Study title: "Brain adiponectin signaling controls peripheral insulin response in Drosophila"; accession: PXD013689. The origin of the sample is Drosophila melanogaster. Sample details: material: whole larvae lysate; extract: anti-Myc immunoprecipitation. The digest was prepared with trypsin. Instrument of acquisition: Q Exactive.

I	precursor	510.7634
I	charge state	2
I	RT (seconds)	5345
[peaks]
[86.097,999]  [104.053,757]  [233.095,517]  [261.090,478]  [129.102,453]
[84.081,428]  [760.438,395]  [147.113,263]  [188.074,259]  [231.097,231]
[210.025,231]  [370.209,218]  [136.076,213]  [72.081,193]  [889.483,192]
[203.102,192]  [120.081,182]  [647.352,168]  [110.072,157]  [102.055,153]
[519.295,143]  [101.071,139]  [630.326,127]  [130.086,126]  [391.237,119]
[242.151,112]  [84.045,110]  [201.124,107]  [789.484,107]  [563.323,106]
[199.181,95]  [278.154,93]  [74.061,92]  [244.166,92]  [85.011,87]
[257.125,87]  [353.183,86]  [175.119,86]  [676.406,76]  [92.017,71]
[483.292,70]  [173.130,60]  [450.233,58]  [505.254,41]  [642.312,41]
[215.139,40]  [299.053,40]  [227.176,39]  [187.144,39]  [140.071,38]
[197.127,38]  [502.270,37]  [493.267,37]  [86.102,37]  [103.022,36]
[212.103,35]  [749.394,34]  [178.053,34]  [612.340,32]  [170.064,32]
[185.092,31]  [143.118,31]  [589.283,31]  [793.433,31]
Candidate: MEIQQIMK - very high
Modified residues: none
Calculated monoisotopic mass: 1019.5144 Da
Precursor error: -2.1 ppm
Order taken from the database: none
Fragment annotation:
mz,ion
84.045,imm E-H2O
84.081,imm K-NH3
86.097,imm L/I
101.071,imm Q
102.055,imm E
104.053,imm M
129.102,y1-H2O
130.086,y1-NH3
147.113,y1
233.095,a2
242.151,int IQ
257.125,int QQ
261.090,b2
278.154,y2
370.209,int IQQ
391.237,y3
483.292,int IQQI
502.270,y4-NH3
519.295,y4
630.326,y5-NH3
647.352,y5
760.438,y6
889.483,y7